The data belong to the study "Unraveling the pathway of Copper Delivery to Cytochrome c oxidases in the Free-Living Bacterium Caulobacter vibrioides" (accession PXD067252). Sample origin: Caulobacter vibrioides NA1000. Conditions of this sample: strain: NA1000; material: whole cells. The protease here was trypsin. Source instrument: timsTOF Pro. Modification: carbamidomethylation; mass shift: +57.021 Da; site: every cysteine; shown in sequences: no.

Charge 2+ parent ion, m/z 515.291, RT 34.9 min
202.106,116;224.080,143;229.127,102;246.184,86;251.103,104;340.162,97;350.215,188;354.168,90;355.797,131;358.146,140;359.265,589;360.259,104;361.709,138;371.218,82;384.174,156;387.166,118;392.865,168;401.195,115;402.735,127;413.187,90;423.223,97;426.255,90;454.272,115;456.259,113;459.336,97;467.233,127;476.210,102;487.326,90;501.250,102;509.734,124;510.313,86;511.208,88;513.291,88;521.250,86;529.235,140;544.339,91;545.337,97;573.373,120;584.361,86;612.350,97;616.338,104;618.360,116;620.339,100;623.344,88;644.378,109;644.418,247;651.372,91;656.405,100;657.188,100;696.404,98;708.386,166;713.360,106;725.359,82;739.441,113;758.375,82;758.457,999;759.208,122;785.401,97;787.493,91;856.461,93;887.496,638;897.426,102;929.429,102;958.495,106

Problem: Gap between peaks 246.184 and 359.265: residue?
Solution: The residue matching the gap of 113.081 is leucine or isoleucine (L/I), residue mass 113.084.

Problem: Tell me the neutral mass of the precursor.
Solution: 1028.567 Da; that is (m/z − 1.00728) times 2.

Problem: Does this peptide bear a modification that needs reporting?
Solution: No.

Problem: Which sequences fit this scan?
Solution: AAEGGWVLVK
Estimated confidence: confident

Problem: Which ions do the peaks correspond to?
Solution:
ion	m/z
y(2)+	246.184
y(3)+	359.265
y(5)+	644.418
y(7)+	758.457
y(8)+	887.496
y(7)-NH3++	371.218
internal-GWVL	456.259

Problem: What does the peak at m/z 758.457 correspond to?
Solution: At m/z 758.457: y(7)+, corresponding to the last 7 residues (GGWVLVK), charge 1+.